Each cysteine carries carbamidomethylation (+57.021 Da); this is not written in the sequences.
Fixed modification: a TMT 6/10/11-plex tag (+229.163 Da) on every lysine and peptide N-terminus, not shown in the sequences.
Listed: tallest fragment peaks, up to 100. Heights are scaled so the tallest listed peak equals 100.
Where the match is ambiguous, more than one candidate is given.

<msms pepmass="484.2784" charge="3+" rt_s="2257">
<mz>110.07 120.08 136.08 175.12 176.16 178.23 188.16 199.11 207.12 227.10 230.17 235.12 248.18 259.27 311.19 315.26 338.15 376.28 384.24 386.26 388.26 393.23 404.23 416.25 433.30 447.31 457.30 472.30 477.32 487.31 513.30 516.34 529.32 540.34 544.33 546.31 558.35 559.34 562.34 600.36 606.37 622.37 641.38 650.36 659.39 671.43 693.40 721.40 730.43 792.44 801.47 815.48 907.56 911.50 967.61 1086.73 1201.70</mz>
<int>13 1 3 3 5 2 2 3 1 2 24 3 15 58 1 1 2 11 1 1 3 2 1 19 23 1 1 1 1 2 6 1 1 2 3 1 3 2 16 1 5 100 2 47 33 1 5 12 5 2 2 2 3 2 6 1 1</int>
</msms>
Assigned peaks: y(1) (376.28), y(2) (433.30), y(3) (562.34), y(4) (659.39), y(5) (730.43), y(6) (801.47), b(1) (416.25), b(2) (513.30), b(3) (650.36), b(4) (721.40), b(5) (792.44), y(3)-H2O (544.33), y(4)-H2O (641.38), a(1) (388.26), a(3) (622.37), a(4) (693.40), int(PE-CO) (199.11), int(PH-CO) (207.12), int(PE) (227.10), int(PH) (235.12), imm H (110.07), cleaved tag (230.17)
Best candidate: WPHAAPEGK
Match confidence: 99%
Alternative assignments: none
Theoretical neutral mass: 1449.8134 Da; Precursor error: -0.0 ppm; Intensity explained: 71%; Protein match: Coproporphyrinogen III oxidase (cgoX, P32397); Residues: 352-360

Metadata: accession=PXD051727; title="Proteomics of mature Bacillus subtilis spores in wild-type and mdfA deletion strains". Biological source: Bacillus subtilis PY79. Sample conditions: strain: PY79; material: mature spores; extract: high pH reversed-phase peptide fraction; fraction: 5. The proteins had been digested by trypsin. Instrument: Orbitrap Fusion.